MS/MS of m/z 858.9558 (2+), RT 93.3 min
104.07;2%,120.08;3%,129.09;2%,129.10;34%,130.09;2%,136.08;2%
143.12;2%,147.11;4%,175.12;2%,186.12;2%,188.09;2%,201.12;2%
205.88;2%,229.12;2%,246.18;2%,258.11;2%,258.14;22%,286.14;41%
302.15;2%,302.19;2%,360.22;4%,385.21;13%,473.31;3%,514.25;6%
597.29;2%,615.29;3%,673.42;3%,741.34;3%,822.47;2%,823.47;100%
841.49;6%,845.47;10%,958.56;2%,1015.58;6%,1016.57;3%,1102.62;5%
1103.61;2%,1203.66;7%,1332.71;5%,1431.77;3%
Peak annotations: 147.11 is y1 +K, 246.18 is y2 +V, 360.22 is y3 +N, 473.31 is y4 +L, 673.42 is y6 +SL, 845.47 is y8 +GD, 958.56 is y9 +I, 1015.58 is y10 +G, 1203.66 is y12 +TS, 1332.71 is y13 +E, 1431.77 is y14 +V, 286.14 is b2 +[+57.0215]-VE, 385.21 is b3 +V, 514.25 is b4 +E, 615.29 is b5 +T, 130.09 is y1-NH3, 597.29 is b5-H2O, 741.34 is b7-H2O, 129.10 is a1, 258.14 is a2, 201.12 is internal-SL, 229.12 is internal-EV
Potential peptides:
- [+57.0215]-VEVETSGIGDSLLNVK [tentative, 55%]
- VE[+57.0215]VETSGIGDSLLNVK [speculative, 20%]
The fragments leave the site open.

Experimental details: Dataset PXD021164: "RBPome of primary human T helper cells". The sample was prepared from Homo sapiens. Proteolytic enzyme: trypsin. MS instrument: Q Exactive HF | fragmentation: HCD.